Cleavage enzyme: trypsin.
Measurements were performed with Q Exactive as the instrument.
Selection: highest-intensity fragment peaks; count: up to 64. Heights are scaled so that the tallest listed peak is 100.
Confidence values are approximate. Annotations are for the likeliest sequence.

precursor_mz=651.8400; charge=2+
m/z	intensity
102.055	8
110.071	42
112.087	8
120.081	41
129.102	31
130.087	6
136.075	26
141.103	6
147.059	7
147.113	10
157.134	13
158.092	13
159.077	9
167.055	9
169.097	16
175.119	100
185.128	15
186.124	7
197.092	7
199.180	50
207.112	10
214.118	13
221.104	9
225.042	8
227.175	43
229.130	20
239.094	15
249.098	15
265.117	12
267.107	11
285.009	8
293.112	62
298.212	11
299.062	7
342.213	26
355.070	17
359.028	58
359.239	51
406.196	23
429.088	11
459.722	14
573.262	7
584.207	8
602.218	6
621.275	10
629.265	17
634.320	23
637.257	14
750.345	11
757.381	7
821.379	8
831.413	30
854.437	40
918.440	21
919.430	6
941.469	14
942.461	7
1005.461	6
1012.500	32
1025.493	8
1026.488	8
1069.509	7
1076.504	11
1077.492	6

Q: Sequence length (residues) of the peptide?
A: 12 residues long.

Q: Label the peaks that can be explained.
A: y1 +R (175.119), y5 (637.257), y6 +L (750.345), y7 +A (821.379), y8 +P (918.440), y8^2+ (459.722), y9 +S (1005.461), y10 +A (1076.504), b2 +LL (227.175), b3 +A (298.212), y1-NH3 (158.092), y5-CH4SO (573.262), y7-CH4SO (757.381), y8-CH4SO (854.437), y9-CH4SO (941.469), y10-CH4SO (1012.500), a2 (199.180), E immonium (102.055), R-NH3 immonium (112.087)

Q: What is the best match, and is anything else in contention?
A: LLASPALAEM[+15.9949]DR
How sure: 0.99